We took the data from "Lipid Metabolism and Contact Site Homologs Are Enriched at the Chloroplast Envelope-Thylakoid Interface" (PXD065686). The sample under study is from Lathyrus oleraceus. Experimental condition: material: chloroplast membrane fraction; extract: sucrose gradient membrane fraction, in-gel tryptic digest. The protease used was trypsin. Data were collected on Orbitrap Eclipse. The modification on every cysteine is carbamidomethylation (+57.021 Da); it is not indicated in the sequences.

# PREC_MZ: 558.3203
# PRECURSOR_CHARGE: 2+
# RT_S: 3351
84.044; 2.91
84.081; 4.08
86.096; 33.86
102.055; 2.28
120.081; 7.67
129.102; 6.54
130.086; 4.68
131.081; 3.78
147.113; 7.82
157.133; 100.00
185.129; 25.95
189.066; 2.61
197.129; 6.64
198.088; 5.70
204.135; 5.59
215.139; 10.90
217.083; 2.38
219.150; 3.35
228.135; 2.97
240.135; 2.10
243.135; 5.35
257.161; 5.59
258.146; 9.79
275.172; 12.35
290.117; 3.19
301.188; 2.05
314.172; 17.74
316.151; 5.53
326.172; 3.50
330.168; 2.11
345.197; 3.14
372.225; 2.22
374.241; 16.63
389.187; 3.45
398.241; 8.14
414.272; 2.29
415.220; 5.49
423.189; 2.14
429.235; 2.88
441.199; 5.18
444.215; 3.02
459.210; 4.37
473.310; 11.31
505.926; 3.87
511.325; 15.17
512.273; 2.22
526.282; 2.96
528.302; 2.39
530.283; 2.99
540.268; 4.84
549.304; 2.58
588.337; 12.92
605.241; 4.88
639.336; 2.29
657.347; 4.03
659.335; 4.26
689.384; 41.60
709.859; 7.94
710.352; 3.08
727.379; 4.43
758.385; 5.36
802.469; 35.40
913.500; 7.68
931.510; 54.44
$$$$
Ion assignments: 84.044 -> immonium E-H2O, 84.081 -> immonium K-NH3, 86.096 -> immonium L/I, 102.055 -> immonium E, 129.102 -> y1-H2O, 130.086 -> y1-NH3, 147.113 -> y1, 157.133 -> a2, 185.129 -> b2, 197.129 -> internal IT-H2O, 215.139 -> internal IT, 217.083 -> internal TD, 228.135 -> internal VQ, 243.135 -> internal IE, 257.161 -> y2-H2O, 258.146 -> y2-NH3, 275.172 -> y2, 314.172 -> b3, 316.151 -> internal TDV, 330.168 -> internal ITD, 345.197 -> y6++, 374.241 -> y3, 415.220 -> internal TDVV, 429.235 -> internal ITDV, 459.210 -> internal EITD, 473.310 -> y4, 528.302 -> b5, 588.337 -> y5, 689.384 -> y6, 802.469 -> y7, 913.500 -> y8-H2O, 931.510 -> y8
Possible identities: {"AIEITDVVQK": "99%"}
Modifications: none
Elemental formula: C49H86N12O17
Theoretical neutral mass: 1114.6234 Da
Precursor error: +2.4 ppm
Explained intensity: 77%
Bonds covered: 8 of 9
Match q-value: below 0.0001
From protein: Transmembrane protein (KIW84_034580, A0A9D5B4J9)
Order not fixed by the main ion series: A1-I2